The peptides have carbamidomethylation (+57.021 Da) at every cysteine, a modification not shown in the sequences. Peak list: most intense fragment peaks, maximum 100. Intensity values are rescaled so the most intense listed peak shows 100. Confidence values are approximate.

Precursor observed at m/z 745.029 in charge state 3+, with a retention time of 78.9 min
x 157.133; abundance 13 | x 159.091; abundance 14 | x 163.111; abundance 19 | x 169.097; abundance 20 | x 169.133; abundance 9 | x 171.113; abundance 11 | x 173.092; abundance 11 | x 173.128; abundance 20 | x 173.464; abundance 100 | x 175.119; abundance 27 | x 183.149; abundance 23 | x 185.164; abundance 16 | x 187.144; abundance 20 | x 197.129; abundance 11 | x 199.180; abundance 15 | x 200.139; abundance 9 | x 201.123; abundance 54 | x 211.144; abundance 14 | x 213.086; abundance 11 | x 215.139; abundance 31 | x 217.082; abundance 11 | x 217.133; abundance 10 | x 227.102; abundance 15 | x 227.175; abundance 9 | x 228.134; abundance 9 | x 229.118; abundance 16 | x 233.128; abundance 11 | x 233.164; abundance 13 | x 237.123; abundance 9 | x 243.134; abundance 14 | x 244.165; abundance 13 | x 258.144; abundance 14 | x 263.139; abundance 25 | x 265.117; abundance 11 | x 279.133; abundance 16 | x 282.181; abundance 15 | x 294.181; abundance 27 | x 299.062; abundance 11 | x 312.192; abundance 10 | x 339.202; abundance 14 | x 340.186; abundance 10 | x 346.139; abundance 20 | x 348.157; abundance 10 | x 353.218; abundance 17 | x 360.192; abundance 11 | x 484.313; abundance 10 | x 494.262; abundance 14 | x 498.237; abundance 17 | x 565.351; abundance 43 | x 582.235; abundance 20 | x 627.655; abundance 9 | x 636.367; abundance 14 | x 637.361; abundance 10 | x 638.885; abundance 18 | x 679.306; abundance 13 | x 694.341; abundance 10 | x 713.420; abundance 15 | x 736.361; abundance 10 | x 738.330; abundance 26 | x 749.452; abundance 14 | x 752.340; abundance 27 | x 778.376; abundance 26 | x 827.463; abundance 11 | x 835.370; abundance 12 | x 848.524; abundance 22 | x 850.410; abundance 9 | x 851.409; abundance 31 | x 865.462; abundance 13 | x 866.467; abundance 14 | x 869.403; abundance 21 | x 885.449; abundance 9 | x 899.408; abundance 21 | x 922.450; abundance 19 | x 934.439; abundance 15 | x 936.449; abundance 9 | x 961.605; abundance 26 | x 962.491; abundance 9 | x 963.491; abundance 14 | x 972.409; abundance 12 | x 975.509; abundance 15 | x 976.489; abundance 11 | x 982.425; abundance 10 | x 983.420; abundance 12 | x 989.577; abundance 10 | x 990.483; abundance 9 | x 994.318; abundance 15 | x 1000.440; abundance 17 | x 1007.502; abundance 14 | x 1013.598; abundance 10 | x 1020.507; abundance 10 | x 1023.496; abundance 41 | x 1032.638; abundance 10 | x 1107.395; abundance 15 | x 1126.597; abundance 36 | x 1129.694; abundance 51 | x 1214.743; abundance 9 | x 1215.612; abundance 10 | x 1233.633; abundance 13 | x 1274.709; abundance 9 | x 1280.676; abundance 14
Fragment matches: 494.262 is y(4), 738.330 is y(6), 851.409 is y(7), 922.450 is y(8), 1023.496 is y(9), 1233.633 is y(11), 215.139 is b(2), 869.403 is b(7), 1000.440 is b(8), 258.144 is y(2)-H2O, 197.129 is b(2)-H2O, 360.192 is b(3)-H2O, 736.361 is b(6)-H2O, 982.425 is b(8)-H2O, 983.420 is b(8)-NH3, 187.144 is a(2)
First choice: LTYTQFDMPLTAIEDFAEK - strong, 90%
Modified residues: none
Calculated mass: 2232.0660 Da
Bond coverage: 8 of 18
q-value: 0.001
Neutral mass: 2232.065 Da
Order taken from the database: L1-T2, Y3-D7, P9-L10, E14-D15, F16-K19

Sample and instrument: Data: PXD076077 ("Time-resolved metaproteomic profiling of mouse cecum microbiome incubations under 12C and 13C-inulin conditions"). The proteins had been digested by trypsin. The instrument in this experiment was Orbitrap Fusion; ions were fragmented by HCD.